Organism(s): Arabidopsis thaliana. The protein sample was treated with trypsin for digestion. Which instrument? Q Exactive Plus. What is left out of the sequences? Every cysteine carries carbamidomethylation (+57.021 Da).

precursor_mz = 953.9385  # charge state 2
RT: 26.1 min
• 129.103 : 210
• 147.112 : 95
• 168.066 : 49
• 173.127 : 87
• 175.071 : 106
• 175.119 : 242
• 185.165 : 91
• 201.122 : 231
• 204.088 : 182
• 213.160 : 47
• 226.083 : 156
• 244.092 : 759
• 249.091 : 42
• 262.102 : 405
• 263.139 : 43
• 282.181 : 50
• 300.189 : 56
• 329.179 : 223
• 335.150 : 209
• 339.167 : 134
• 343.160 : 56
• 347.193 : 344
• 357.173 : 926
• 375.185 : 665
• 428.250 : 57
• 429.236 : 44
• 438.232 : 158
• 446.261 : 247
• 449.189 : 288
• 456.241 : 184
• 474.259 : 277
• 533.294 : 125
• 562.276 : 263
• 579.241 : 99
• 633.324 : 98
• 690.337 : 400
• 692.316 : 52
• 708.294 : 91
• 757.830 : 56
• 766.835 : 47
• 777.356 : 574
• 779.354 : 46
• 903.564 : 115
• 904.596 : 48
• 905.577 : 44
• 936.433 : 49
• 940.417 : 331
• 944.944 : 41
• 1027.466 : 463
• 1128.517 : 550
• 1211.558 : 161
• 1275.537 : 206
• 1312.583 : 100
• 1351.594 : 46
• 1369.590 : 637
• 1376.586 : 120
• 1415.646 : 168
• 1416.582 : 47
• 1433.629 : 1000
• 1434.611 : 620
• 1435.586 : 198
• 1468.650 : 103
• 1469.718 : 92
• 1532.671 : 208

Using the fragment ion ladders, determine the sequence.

The neutral mass of the precursor (m/z 953.9385, 2+) is 1905.862 Da.

In the y series, reading runs from the C-terminus and begins at water plus a proton (19.018):
y1 175.119: +156.101 = R
y2 335.150: +160.031 = C(+57.02)
y3 449.189: +114.039 = N
y4 562.276: +113.087 = L/I
y5 633.324: +71.048 = A
y6 690.337: +57.013 = G
y7 777.356: +87.019 = S
y8 940.417: +163.061 = Y
y9 1027.466: +87.049 = S
y10 1128.517: +101.051 = T
y11 1275.537: +147.020 = M(+15.99)
y12 1376.586: +101.049 = T
y 1532.671: +156.085 = a gap, perhaps R, or G + V
Going from the last y ion to the whole peptide (MH+): 374.20 = a stretch that the mass alone does not identify

b series, N-terminal end first, starting from the mass of a proton (1.007):
b2 175.071: +174.064 = maybe S + S
b3 262.102: +87.031 = S
b4 375.185: +113.083 = L/I
b5 474.259: +99.074 = V
b 779.354: +305.095 = a stretch that the mass alone does not identify

b 474.259 plus y 1376.586 differs from the neutral mass plus two protons by 57.03 = G

Sequence with mass gaps: <174.064>SLVGTM(ox)TSYSGALNCR. Any L could be I.

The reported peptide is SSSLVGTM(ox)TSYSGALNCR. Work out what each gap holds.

The gap of 174.064 is SS, calculated 174.064.
Calculated mass 1905.856 Da; observed 1905.862 Da.

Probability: 0.99
Marked peaks:
175.119,y1
335.150,y2
449.189,y3
562.276,y4
633.324,y5
690.337,y6
777.356,y7
940.417,y8
1027.466,y9
1128.517,y10
1275.537,y11
1376.586,y12
1433.629,y13
1532.671,y14
766.835,y14²⁺
175.071,b2
262.102,b3
375.185,b4
474.259,b5
779.354,b8
1312.583,y12-CH4SO
1416.582,y13-NH3
708.294,y13-H2O²⁺
757.830,y14-H2O²⁺
244.092,b3-H2O
357.173,b4-H2O
456.241,b5-H2O
347.193,a4
446.261,a5
944.944,precursor-H2O²⁺
173.127,internal-SL-CO
185.165,internal-LV-CO
201.122,internal-SL
213.160,internal-LV
249.091,internal-TM(ox)
282.181,internal-SLV-H2O
300.189,internal-SLV
329.179,internal-SGAL